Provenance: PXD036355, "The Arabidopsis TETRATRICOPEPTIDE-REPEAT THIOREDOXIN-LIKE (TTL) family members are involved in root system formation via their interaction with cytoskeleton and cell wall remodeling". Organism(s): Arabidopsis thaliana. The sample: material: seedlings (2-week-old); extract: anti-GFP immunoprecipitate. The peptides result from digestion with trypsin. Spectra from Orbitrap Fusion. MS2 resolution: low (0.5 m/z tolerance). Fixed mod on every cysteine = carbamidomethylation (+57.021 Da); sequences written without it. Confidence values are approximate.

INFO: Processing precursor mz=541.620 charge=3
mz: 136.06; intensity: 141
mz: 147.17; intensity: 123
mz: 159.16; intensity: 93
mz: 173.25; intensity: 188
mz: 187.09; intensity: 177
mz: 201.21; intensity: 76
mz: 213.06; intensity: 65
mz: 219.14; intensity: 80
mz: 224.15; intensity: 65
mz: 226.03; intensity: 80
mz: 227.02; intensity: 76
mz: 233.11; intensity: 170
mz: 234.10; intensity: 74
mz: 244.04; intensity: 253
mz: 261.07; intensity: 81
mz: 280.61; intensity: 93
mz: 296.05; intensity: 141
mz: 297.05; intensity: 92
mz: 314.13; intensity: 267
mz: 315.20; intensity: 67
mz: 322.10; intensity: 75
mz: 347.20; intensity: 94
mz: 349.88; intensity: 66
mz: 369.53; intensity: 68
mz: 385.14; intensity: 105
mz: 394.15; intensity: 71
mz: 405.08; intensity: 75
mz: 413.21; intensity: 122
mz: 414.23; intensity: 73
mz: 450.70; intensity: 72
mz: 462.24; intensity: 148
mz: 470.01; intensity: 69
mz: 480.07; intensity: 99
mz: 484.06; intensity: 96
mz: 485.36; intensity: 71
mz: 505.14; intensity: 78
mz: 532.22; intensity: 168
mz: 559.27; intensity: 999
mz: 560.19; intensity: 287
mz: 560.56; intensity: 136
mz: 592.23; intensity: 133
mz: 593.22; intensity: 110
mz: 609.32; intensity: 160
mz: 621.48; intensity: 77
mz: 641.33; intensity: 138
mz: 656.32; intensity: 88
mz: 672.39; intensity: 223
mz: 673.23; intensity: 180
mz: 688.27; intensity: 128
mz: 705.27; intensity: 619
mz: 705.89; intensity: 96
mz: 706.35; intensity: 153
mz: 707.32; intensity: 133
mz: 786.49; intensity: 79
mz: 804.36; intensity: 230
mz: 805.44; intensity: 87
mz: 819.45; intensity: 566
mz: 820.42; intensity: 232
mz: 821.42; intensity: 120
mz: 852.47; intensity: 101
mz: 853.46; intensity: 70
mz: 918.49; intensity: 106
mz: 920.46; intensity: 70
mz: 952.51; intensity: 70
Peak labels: 147.17 -> y1 +K, 347.20 -> y3 +TV, 462.24 -> y4 +D, 559.27 -> y5 +P, 672.39 -> y6 +L, 819.45 -> y7 +F, 918.49 -> y8 +V, 505.14 -> b4, 592.23 -> b5 +S, 705.27 -> b6 +L, 804.36 -> b7 +V, 688.27 -> b6-NH3, 560.19 -> y5 isotope, 805.44 -> b7 isotope, 820.42 -> y7 isotope
First choice: NKM(ox)DSLVFLPDTVK
Estimated confidence: very strong, 99%
Other candidates: none in contention
PTMs: oxidation on M3
Formula: C72H119N17O23S
Calculated monoisotopic mass: 1621.8385 Da
Bonds covered: 9 of 13
From protein: G patch domain-containing protein TGH (TGH, Q8GXN9)
Residues the ladder does not order: N1-D4, T12-V13